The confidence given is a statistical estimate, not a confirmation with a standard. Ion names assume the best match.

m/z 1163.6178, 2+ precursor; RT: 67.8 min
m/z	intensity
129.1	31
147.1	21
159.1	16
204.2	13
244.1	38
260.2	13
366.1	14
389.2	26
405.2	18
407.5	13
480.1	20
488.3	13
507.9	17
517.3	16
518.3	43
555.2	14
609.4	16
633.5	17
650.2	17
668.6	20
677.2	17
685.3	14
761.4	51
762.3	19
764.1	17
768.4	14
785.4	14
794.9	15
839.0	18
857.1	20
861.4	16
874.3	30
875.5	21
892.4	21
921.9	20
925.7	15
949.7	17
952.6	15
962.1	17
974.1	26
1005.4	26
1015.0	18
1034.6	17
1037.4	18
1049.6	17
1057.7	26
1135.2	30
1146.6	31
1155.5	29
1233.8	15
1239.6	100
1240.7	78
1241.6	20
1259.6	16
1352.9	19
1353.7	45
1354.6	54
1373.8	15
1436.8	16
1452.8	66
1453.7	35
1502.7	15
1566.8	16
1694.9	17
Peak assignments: y3 +TER at 405.2, y4 +L at 518.3, y7 +MKD at 892.4, y8 +L at 1005.4, y10 +PH at 1239.6, y11 +N at 1353.7, y12 +V at 1452.8, y18 2+ at 1057.7, b8 at 874.3, y5 or b6 at 633.5, y6 or b7 at 761.4, b8 M+1 at 875.5, y10 M+1 at 1240.7, y12 M+1 at 1453.7
Suggested sequence: VLSGEFQIVNPHLMKDLTER
P(correct): 99%
Molecular formula: C103H168N28O31S; Precursor mass error: +2.6 ppm; Backbone bonds with an ion: 8 of 19; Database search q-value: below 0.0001; Residues the ladder does not order: V1-L2, S3-I8, P11-H12, M14-D16, T18-R20

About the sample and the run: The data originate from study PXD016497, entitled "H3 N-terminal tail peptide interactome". The sample comes from Xenopus laevis. The sample: material: egg extract; extract: biotinylated H3.3 N-terminal tail peptide pull-down, streptavidin beads. The peptides result from digestion with trypsin. These are HCD spectra acquired on Orbitrap Fusion. Fragments were measured at unit resolution, so match them within 0.5 m/z.